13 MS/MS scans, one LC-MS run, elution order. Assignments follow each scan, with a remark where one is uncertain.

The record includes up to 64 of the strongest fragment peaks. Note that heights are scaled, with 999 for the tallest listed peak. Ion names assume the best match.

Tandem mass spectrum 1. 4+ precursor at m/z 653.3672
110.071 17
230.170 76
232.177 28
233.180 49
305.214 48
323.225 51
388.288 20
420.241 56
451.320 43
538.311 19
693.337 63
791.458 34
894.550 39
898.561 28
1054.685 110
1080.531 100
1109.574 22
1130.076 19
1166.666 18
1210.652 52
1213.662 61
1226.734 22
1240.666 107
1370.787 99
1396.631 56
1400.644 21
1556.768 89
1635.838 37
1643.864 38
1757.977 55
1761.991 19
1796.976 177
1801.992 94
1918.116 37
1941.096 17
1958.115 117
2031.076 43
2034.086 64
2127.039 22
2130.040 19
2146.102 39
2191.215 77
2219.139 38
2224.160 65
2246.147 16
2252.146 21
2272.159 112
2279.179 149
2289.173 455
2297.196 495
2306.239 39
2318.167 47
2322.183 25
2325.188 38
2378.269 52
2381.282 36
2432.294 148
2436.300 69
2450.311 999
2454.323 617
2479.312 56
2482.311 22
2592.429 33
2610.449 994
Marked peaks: y1+ at 451.32 | y4+ at 1054.69 | y6+ at 1226.73 | y8+ at 1370.79 | y10+ at 1918.12 | y13+ at 2191.22 | b1+ at 420.24 | b4+ at 693.34 | b6+ at 1240.67 | b10+ at 1556.77 | precursor+ at 2610.45 | intact tag at 305.21
Peptide matches:
- (+304.21)-DGTN(+0.98)K(+304.21)DGSGDGNK(+304.21)K(+304.21) (leaning)

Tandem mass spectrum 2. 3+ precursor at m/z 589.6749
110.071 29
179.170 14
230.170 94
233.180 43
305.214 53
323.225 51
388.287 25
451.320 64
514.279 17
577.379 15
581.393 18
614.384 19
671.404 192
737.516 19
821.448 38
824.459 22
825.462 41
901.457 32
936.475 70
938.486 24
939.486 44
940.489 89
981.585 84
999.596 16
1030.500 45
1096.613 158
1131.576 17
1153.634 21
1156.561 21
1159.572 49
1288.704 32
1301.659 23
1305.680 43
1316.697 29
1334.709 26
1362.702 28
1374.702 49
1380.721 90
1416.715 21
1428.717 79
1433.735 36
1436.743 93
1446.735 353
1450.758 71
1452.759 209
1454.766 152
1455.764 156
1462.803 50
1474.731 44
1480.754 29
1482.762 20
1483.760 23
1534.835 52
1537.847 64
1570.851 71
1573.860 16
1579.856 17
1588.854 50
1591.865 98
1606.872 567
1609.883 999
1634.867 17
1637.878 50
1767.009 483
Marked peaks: y1+ at 451.32 | y2+ at 614.38 | y3+ at 671.40 | y5+ at 901.46 | y6+ at 1030.50 | b1+ at 737.52 | b3+ at 981.59 | b4+ at 1096.61 | b5+ at 1153.63 | b6+ at 1316.70 | a6+ at 1288.70 | precursor+ at 1767.01 | intact tag at 305.21
Peptide matches:
- (+304.21)-K(+304.21)EDN(+0.98)GYK(+304.21) (fairly confident)
PTMs: a TMTpro tag on the N-terminus, a TMTpro tag on K1, deamidation on N4 and a TMTpro tag on K7
Elemental formula: C60[13C]21H130N12[15N]6O24
Explained intensity: 22%
Cleavages seen: 6 of 6
Order not fixed by the main ion series: none

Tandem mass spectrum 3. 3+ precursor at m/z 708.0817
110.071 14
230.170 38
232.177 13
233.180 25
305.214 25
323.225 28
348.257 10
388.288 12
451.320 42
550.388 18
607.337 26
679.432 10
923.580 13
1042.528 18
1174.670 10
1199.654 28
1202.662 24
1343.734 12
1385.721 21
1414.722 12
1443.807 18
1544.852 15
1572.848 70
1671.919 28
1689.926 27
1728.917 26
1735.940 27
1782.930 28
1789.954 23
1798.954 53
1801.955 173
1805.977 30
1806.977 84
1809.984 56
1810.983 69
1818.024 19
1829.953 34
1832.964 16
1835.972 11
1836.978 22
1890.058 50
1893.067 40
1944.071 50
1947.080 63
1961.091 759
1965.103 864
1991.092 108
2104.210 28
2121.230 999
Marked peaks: no assignments
Peptide matches: no peptide assigned

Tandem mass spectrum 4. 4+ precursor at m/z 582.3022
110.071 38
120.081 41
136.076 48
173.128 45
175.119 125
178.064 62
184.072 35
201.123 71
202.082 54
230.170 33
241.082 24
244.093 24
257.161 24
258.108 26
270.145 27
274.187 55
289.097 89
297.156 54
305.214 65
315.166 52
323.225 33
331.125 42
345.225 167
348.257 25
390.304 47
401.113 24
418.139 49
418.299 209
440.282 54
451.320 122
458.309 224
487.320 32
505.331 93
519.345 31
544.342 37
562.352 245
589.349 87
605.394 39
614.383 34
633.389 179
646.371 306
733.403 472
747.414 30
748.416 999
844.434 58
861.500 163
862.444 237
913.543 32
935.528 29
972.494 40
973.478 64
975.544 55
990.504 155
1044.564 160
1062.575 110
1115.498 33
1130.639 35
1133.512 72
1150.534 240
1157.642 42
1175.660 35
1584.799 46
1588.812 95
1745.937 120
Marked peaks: y1+ at 175.12 | y2+ at 274.19 | y3+ at 345.23 | y4+ at 458.31 | y5+ at 589.35 | y6+ at 646.37 | y7+ at 733.40 | y8+ at 862.44 | y9+ at 990.50 | y10+ at 1150.53 | b1+ at 418.30 | b2+ at 505.33 | b3+ at 562.35 | b4+ at 633.39 | b5+ at 748.42 | b6+ at 861.50 | b7+ at 975.54 | b8+ at 1062.58 | b9+ at 1175.66 | y2-NH3+ at 257.16 | y8-H2O+ at 844.43 | y9-H2O+ at 972.49 | y9-NH3+ at 973.48 | y10-NH3+ at 1133.51 | b2-H2O+ at 487.32 | b3-H2O+ at 544.34 | b8-H2O+ at 1044.56 | b9-H2O+ at 1157.64 | a1+ at 390.30 | a4+ at 605.39 | internal SI-CO at 173.13 | internal NS-H2O at 184.07 | internal SI at 201.12 | internal NS at 202.08 | internal GAD at 244.09 | internal QE at 258.11 | internal C(+57.02)Q at 289.10 | internal INS-H2O at 297.16 | internal INS at 315.17 | internal SGAD at 331.13 | internal C(+57.02)QE at 418.14 | intact tag at 305.21
Peptide matches:
- (+304.21)-ISGADINSIC(+57.02)QESGMLAVR isolated at M+1 (confident)
PTMs: a TMTpro tag on the N-terminus and carbamidomethylation on C10
Elemental formula: C90[13C]7H166N26[15N]2O33S2
Explained intensity: 84%
Cleavages seen: 18 of 18
Order not fixed by the main ion series: none

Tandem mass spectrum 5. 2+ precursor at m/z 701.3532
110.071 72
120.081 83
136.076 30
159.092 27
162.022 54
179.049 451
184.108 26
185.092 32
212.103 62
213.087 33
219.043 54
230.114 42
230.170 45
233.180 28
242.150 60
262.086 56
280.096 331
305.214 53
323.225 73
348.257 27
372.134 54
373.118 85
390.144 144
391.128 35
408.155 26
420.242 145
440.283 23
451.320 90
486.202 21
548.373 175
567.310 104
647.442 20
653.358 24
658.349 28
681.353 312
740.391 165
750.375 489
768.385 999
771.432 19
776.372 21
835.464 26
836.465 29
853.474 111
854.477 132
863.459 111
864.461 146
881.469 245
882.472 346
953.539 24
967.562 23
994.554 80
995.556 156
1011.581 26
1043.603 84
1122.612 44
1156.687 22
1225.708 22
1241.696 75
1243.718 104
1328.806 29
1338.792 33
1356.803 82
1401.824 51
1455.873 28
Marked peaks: y1+ at 179.05 | y2+ at 280.10 | y3+ at 408.16 | b1+ at 420.24 | b2+ at 567.31 | b3+ at 681.35 | b4+ at 768.39 | b5+ at 881.47 | b6+ at 994.55 | b7+ at 1122.61 | y2-H2O+ at 262.09 | y3-H2O+ at 390.14 | y3-NH3+ at 391.13 | b4-H2O+ at 750.38 | b5-H2O+ at 863.46 | a3+ at 653.36 | a4+ at 740.39 | a5+ at 853.47 | internal QT-H2O at 212.10 | internal QT at 230.11 | internal IQ at 242.15 | imm. F at 120.08 | intact tag at 305.21
Peptide matches:
- (+304.21)-DFNSIIQTC(+57.02) (confident)
PTMs: a TMTpro tag on the N-terminus and carbamidomethylation on C9
Elemental formula: C54[13C]7H97N13[15N]2O20S
Explained intensity: 63%
Cleavages seen: 8 of 8
Order not fixed by the main ion series: none

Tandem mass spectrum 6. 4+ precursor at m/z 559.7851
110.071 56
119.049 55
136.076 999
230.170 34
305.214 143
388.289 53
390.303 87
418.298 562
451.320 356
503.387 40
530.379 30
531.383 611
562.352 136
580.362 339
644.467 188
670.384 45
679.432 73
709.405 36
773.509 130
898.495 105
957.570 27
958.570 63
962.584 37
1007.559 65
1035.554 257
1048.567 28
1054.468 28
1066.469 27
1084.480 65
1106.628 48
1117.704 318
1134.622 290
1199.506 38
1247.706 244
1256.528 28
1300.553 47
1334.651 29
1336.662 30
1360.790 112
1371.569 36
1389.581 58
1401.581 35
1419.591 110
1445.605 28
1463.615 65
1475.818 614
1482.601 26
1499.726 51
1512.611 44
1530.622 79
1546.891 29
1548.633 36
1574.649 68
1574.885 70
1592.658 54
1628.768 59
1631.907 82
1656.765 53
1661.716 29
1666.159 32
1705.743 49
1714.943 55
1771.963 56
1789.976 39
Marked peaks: y1+ at 451.32 | y2+ at 580.36 | y3+ at 709.41 | y7+ at 1199.51 | y8+ at 1300.55 | y9+ at 1463.62 | y10+ at 1592.66 | y11+ at 1705.74 | b1+ at 418.30 | b2+ at 531.38 | b3+ at 644.47 | b4+ at 773.51 | b11+ at 1656.77 | y2-H2O+ at 562.35 | y9-H2O+ at 1445.61 | y10-H2O+ at 1574.65 | a1+ at 390.30 | a2+ at 503.39 | a11+ at 1628.77 | imm. Y at 136.08 | intact tag at 305.21
Peptide matches:
- (+304.21)-LLLEYTDSSYEEK(+304.21) and a calcium ion in place of two protons (+37.947 Da), position not fixed by the fragments (fairly confident)

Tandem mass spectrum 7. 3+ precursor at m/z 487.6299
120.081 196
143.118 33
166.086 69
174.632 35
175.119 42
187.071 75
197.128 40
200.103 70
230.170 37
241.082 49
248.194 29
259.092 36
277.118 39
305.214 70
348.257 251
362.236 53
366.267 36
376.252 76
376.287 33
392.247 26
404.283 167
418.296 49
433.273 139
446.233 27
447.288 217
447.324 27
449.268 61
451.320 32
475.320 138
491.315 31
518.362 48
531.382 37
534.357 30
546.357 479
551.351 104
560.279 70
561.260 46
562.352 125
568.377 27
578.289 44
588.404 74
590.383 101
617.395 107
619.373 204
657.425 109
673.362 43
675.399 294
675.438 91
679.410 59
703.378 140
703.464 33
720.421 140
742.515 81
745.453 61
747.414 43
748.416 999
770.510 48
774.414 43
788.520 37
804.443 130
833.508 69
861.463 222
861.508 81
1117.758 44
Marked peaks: no assignments
Peptide matches: no confident match

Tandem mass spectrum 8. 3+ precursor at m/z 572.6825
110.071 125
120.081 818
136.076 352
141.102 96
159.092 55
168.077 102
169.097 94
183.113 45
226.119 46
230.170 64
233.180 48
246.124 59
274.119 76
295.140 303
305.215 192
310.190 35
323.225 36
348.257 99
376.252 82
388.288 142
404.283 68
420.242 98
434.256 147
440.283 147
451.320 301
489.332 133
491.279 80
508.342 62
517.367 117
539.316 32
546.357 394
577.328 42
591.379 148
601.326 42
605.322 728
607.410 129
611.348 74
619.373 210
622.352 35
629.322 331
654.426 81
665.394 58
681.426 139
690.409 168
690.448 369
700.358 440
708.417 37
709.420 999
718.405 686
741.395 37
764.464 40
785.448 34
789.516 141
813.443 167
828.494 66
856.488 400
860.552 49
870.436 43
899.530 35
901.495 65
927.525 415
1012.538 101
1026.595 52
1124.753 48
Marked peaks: y1+ at 451.32 | y2+ at 508.34 | y3+ at 591.38 | y4+ at 690.45 | y5+ at 789.52 | y6+ at 860.55 | b1+ at 376.25 | b2+ at 489.33 | b3+ at 546.36 | b4+ at 709.42 | b5+ at 856.49 | b6+ at 927.53 | b7+ at 1026.60 | y8-NH3++ at 577.33 | a1+ at 348.26 | a4+ at 681.43 | a5+ at 828.49 | a6+ at 899.53 | internal VT(-18.01) at 183.11 | imm. F at 120.08 | imm. Y at 136.08 | intact tag at 305.22
Peptide matches:
- (+304.21)-ALGYFAVVT(-18.01)GK(+304.21) (fairly confident)
PTMs: a TMTpro tag on the N-terminus, dehydration on T9 and a TMTpro tag on K11
Elemental formula: C70[13C]14H132N14[15N]4O19
Explained intensity: 49%
Cleavages seen: 10 of 10
Order not fixed by the main ion series: none

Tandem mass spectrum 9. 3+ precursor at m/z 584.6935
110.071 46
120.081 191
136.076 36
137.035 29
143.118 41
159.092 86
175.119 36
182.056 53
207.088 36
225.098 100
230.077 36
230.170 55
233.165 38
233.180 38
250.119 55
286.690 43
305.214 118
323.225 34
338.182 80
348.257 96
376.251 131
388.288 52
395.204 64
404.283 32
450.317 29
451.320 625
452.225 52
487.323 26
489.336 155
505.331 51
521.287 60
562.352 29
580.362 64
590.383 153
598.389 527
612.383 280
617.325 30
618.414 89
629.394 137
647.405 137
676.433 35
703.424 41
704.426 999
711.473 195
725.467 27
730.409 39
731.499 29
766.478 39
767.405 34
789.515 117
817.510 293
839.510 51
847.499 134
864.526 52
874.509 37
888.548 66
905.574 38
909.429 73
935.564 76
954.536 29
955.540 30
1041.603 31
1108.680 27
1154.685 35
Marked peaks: y1+ at 451.32 | y2+ at 598.39 | y3+ at 711.47 | y4+ at 864.53 | y5+ at 935.56 | b1+ at 376.25 | b2+ at 489.34 | b3+ at 590.38 | b4+ at 647.41 | b5+ at 704.43 | b6+ at 817.51 | b7+ at 888.55 | b8+ at 1041.60 | b9+ at 1154.69 | y4-NH3+ at 847.50 | b4-H2O+ at 629.39 | a1+ at 348.26 | a5+ at 676.43 | a6+ at 789.52 | internal AH(+15.99) at 225.10 | internal IAH(+15.99) at 338.18 | internal GIAH(+15.99) at 395.20 | imm. H at 110.07 | imm. F at 120.08 | intact tag at 305.21
Peptide matches:
- (+304.21)-ALTGGIAH(+15.99)LFK(+304.21) (fairly confident)
PTMs: a TMTpro tag on the N-terminus, oxidation on H8 and a TMTpro tag on K11
Elemental formula: C69[13C]14H136N16[15N]4O20
Explained intensity: 71%
Cleavages seen: 10 of 10
Order not fixed by the main ion series: none

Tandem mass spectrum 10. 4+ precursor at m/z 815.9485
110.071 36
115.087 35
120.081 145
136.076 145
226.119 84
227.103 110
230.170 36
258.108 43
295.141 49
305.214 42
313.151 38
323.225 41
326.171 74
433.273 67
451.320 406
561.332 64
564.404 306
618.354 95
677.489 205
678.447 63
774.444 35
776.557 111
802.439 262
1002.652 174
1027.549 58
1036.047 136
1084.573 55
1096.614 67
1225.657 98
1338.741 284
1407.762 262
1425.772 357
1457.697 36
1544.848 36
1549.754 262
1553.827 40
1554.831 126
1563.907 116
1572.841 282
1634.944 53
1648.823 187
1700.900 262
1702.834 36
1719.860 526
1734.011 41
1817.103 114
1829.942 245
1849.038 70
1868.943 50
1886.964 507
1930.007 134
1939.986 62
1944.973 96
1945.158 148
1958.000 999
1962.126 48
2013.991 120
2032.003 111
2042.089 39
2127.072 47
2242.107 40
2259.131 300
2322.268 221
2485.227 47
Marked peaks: y1+ at 451.32 | y2+ at 564.40 | y3+ at 677.49 | y4+ at 776.56 | y6+ at 1002.65 | y14+ at 1849.04 | y15+ at 1962.13 | b1+ at 433.27 | b2+ at 561.33 | b3+ at 618.35 | b5+ at 802.44 | b7+ at 1027.55 | b8+ at 1084.57 | b12+ at 1549.75 | b13+ at 1648.82 | b14+ at 1719.86 | b16+ at 1944.97 | b17+ at 2032.00 | b19+ at 2259.13 | b21+ at 2485.23 | b14-NH3+ at 1702.83 | b17-H2O+ at 2013.99 | b18-H2O+ at 2127.07 | b19-NH3+ at 2242.11 | a5+ at 774.44 | internal SPQ-H2O at 295.14 | internal SPQ at 313.15 | internal PEV at 326.17 | intact tag at 305.21
Peptide matches:
- (+304.21)-QQGPSPQGSQLDVAPQSLNPEVLLK(+304.21) with a sodium ion in place of a proton (+21.982 Da) (unlocalised) (fairly confident)

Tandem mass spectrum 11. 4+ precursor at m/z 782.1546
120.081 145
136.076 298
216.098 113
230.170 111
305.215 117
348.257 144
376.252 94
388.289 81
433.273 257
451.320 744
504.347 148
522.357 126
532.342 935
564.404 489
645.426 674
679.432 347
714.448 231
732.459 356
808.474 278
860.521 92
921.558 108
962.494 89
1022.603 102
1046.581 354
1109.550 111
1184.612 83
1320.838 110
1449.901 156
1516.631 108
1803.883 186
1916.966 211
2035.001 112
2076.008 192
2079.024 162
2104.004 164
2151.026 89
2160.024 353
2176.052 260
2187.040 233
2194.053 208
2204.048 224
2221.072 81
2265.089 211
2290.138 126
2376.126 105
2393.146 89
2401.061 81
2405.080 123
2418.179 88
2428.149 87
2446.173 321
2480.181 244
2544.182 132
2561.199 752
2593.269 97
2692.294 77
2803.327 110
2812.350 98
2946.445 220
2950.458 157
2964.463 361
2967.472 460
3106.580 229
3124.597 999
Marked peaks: y1+ at 451.32 | y2+ at 564.40 | y3+ at 679.43 | y4+ at 808.47 | y5+ at 921.56 | y6+ at 1022.60 | y12+ at 1803.88 | y13+ at 1916.97 | b1+ at 376.25 | b2+ at 433.27 | b3+ at 532.34 | b4+ at 645.43 | b5+ at 732.46 | b6+ at 860.52 | b8+ at 1046.58 | b16+ at 2104.00 | y17-H2O+ at 2376.13 | b5-H2O+ at 714.45 | b17-H2O+ at 2187.04 | b20-H2O+ at 2544.18 | a1+ at 348.26 | a3+ at 504.35 | a16+ at 2076.01 | internal SQ at 216.10 | imm. Y at 136.08 | intact tag at 305.22
Peptide matches:
- (+304.21)-AGVLSQADYLNLVQC(+57.02)ETLEDLK(+304.21) and a calcium ion in place of two protons (+37.947 Da), position not fixed by the fragments (fairly confident)

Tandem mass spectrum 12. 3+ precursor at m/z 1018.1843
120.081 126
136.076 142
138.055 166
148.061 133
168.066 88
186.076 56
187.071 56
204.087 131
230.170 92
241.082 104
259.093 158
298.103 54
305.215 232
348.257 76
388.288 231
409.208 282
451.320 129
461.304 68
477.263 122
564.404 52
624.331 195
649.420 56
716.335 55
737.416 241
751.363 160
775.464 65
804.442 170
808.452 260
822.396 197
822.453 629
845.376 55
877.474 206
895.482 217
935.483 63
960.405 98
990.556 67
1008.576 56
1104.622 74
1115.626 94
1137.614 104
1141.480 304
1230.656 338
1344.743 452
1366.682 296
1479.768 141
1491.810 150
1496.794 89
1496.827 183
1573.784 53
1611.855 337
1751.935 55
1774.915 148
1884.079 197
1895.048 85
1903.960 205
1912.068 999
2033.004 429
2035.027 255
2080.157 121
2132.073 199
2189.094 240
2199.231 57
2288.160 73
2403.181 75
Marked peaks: y10+ at 1141.48 | y11+ at 1573.78 | b2+ at 477.26 | b3+ at 624.33 | b4+ at 737.42 | b5+ at 808.45 | b6+ at 895.48 | b7+ at 1008.58 | b8+ at 1137.61 | b10+ at 1366.68 | b11+ at 1479.77 | b12+ at 1912.07 | b14+ at 2080.16 | b6-H2O+ at 877.47 | b7-H2O+ at 990.56 | b12-NH3+ at 1895.05 | a12+ at 1884.08 | internal NDIK(+304.21) at 775.46 | imm. F at 120.08 | imm. Y at 136.08 | intact tag at 305.22
Peptide matches:
- (+304.21)-GDFLASLENDIK(+304.21)PAFGTNQEDY (confident)
PTMs: a TMTpro tag on the N-terminus and a TMTpro tag on K12
Elemental formula: C124[13C]14H208N28[15N]4O45
Explained intensity: 38%
Cleavages seen: 11 of 21
Order not fixed by the main ion series: G1-D2, N9-D10, P13-A14, F15-Y22

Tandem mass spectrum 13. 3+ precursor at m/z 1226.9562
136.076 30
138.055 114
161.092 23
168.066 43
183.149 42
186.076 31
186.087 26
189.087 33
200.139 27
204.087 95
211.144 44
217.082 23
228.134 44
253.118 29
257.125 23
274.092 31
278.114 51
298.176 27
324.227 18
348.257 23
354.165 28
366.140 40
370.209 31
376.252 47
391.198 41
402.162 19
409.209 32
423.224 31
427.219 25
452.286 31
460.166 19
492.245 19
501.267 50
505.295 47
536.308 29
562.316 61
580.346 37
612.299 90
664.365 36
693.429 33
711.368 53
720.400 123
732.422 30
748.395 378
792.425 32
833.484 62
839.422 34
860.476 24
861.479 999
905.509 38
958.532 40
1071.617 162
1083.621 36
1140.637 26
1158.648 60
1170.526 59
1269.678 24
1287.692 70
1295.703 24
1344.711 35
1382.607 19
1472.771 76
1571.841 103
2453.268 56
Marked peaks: y2+ at 253.12 | y3+ at 354.17 | b1+ at 376.25 | b2+ at 505.30 | b3+ at 562.32 | b4+ at 748.40 | b5+ at 861.48 | b6+ at 958.53 | b7+ at 1071.62 | b8+ at 1158.65 | b9+ at 1287.69 | b10+ at 1344.71 | b11+ at 1472.77 | b12+ at 1571.84 | y7-H2O+ at 839.42 | b8-H2O+ at 1140.64 | b9-H2O+ at 1269.68 | a1+ at 348.26 | a4+ at 720.40 | a5+ at 833.48 | internal TS-CO at 161.09 | internal LP-CO at 183.15 | internal GQ at 186.09 | internal TS at 189.09 | internal QV-CO at 200.14 | internal LP at 211.14 | internal SE at 217.08 | internal QV at 228.13 | internal QQ at 257.13 | internal YN at 278.11 | internal PLS at 298.18 | internal LPL at 324.23 | internal LQQ at 370.21 | internal IYN at 391.20 | internal SEGQ at 402.16 | internal PDPL at 423.22 | internal PLSE at 427.22 | internal PLLQ at 452.29 | internal QSED at 460.17 | internal YNIT at 492.25 | internal PDPLL at 536.31 | internal PLLQQ at 580.35 | internal PLSEGQ at 612.30 | internal PDPLLQ at 664.37 | internal PLLQQI at 693.43 | imm. Y at 136.08
Peptide matches:
- (+304.21)-AEGWLPLSEGQVQSEDPDPLLQQIYNITSF (fairly confident)
PTMs: a TMTpro tag on the N-terminus
Elemental formula: C160[13C]7H253N37[15N]2O54
Explained intensity: 80%
Cleavages seen: 14 of 29
Order not fixed by the main ion series: Q13-I27, S29-F30

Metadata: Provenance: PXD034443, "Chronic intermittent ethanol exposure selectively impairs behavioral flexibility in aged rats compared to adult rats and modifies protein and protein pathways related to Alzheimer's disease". Origin (species): Rattus norvegicus. Experimental condition: material: hippocampus; time: aged (70 weeks old at start); tmt mix: ethanol gavage and water gavage rats; fraction: 1. The digest was prepared with trypsin. Instrument used: Q Exactive HF.